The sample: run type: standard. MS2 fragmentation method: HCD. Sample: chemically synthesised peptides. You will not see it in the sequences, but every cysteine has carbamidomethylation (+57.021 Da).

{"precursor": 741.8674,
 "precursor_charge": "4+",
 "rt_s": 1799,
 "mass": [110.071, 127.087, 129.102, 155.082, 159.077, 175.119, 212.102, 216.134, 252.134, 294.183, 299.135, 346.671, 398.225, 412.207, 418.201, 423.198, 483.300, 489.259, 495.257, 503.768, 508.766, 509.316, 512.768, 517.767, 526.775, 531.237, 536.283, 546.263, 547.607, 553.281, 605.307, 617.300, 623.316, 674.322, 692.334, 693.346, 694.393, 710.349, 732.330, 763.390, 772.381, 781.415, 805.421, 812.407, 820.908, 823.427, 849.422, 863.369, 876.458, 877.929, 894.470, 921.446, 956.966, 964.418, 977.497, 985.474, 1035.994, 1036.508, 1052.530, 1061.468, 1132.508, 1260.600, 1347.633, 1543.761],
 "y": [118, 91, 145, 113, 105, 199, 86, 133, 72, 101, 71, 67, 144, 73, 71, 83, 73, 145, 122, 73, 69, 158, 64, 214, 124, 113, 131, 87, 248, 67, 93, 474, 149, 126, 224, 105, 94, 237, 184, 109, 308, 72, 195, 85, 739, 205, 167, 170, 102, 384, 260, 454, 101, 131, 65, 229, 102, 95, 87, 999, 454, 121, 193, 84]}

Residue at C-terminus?
Arginine (R).

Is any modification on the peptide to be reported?
No, nothing to report.

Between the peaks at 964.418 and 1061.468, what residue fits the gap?
They sit 97.050 apart, and that matches proline (P) (residue mass 97.053).

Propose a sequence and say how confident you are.
PSHTLSSLATGASGGPPVSKAPTMDAQQDR (0.99)

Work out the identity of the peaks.
m/z 110.07: imm. H
m/z 127.09: int(GP-CO)
m/z 155.08: int(GP)
m/z 159.08: int(TG)
m/z 175.12: y1
m/z 212.10: b4 2+
m/z 216.13: int(SK)
m/z 252.13: int(GPP)
m/z 294.18: int(PPV)
m/z 299.14: int(SGGP)
m/z 346.67: b7-H2O 2+
m/z 418.20: y3
m/z 423.20: b4
m/z 489.26: b10-H2O 2+
m/z 517.77: b11-H2O 2+
m/z 526.78: b11 2+
m/z 531.24: y9 2+
m/z 536.28: b5
m/z 546.26: y4
m/z 547.61: y15 3+
m/z 553.28: b12-H2O 2+
m/z 605.31: b6-H2O
m/z 617.30: y5
m/z 623.32: b6
m/z 674.32: y12 2+
m/z 692.33: b7-H2O
m/z 710.35: b7
m/z 732.33: y6
m/z 772.38: y14 2+
m/z 805.42: b8-H2O
m/z 820.91: y15 2+
m/z 823.43: b8
m/z 849.42: y16 2+
m/z 863.37: y7
m/z 876.46: b9-H2O
m/z 877.93: y17 2+
m/z 894.47: b9
m/z 921.45: y18 2+
m/z 956.97: y19 2+
m/z 964.42: y8
m/z 977.50: b10-H2O
m/z 985.47: y20 2+
m/z 1035.99: y21 2+
m/z 1052.53: b11
m/z 1061.47: y9
m/z 1132.51: y10
m/z 1260.60: y11
m/z 1347.63: y12
m/z 1543.76: y14

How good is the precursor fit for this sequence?
The calculated value is m/z 741.8675, and the resulting error is -0.1 ppm.

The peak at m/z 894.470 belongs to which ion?
It is b9 at m/z 894.470: the first 9 residues (PSHTLSSLA), charge 1+.

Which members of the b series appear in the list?
b4, b5, b6, b7, b8, b9 and b11.